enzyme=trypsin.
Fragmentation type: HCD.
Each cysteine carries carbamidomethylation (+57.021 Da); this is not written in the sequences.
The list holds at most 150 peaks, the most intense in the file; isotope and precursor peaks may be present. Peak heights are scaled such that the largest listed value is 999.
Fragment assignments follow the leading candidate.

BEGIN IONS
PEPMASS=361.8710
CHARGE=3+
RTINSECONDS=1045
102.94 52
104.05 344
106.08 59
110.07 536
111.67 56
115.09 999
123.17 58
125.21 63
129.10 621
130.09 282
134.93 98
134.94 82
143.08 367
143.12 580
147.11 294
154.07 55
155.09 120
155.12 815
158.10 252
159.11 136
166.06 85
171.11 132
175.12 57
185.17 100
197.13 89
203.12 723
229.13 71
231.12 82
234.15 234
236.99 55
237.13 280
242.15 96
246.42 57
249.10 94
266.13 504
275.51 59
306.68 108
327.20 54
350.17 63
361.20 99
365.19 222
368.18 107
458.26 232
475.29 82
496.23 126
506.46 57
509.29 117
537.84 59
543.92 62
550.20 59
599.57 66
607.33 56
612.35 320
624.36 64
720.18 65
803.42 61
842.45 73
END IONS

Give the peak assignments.
mz,ion
115.09,a2
129.10,y1-H2O
110.07,imm(H)
143.08,b2
104.05,imm(M)
612.35,y5
147.11,y1
130.09,y1-NH3
234.15,y2
458.26,y4-NH3
365.19,int(VHQ)
496.23,int(MVHQ)
306.68,y5++
368.18,int(MVH)
242.15,b3
475.29,y4
842.45,y7

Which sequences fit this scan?
AAVMVHQLSK
Match confidence: 99%